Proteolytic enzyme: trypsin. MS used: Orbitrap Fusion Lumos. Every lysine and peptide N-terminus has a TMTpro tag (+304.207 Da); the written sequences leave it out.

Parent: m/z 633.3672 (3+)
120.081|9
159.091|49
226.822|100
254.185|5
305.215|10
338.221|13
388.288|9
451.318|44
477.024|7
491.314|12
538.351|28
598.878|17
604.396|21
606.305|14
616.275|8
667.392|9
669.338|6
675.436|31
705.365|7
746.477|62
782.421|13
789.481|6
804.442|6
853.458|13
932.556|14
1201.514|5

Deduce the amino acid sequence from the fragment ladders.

The precursor ion at m/z 633.3672 carries charge 3+, so its neutral mass is 1897.080 Da.

Here is the y series, read from the C-terminus and starting from water plus a proton (19.018):
y1 451.318: +432.300 = K(+304.21)
y2 538.351: +87.033 = S
y3 667.392: +129.041 = E
y4 782.421: +115.029 = D
y5 853.458: +71.037 = A
Taking the last y ion from MH+ leaves 1044.63 = a stretch of undetermined residues

b ladder, read from the N-terminal end, beginning with a proton (1.007):
b2 491.314: +490.307 = possibly S + V, after taking off the terminal +304.21 (order not shown)
b3 604.396: +113.082 = L/I
b4 675.436: +71.040 = A
b5 746.477: +71.041 = A
b6 932.556: +186.079 = W

Joining the ladders at b 932.556 and y 853.458: 113.08 = L/I

Putting the steps together: (490.307 Da)LAAWLADESK. This is not a full sequence. Any L could be I.

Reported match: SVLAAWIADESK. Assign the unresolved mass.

490.307 = [+304.2071]-SV (calculated 490.308)
Peptide mass: 1897.081 Da (calculated).

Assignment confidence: 0.99
Annotation: y1 at 451.318, y2 at 538.351, y3 at 667.392, y4 at 782.421, y5 at 853.458, b2 at 491.314, b3 at 604.396, b4 at 675.436, b5 at 746.477, b6 at 932.556, imm W at 159.091, intact tag at 305.215